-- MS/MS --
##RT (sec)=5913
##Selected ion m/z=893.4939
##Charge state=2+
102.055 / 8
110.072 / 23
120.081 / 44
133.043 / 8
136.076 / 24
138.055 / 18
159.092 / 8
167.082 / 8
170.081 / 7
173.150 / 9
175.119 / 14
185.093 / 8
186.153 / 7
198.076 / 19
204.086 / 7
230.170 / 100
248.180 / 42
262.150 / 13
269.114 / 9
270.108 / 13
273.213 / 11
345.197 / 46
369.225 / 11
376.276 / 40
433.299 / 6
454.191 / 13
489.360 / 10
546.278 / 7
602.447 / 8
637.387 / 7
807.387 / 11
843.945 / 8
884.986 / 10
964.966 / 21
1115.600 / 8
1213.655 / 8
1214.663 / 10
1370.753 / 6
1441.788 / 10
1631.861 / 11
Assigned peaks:
ion	m/z
y1 +K(+229.16)	376.276
y2 +L	489.360
y3 +L	602.447
y10	1441.788
b1 +(+229.16)-N(+0.98)	345.197
b3 +SN	546.278
b5 +FN	807.387
p-NH3^2+	884.986
imm(E)	102.055
imm(F)	120.081
cleaved tag	230.170
Sequence: (+229.16)-N(+0.98)SNFNFTELLK(+229.16) (0.99)
Calculated monoisotopic mass: 1784.9714 Da
Mass error: +1.0 ppm
Matched intensity: 45%
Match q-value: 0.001

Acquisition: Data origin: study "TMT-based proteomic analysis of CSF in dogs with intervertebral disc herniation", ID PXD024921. The sample is from Canis lupus familiaris. Enzymatic digestion was performed using trypsin. Mass spectrometer: Q Exactive Plus.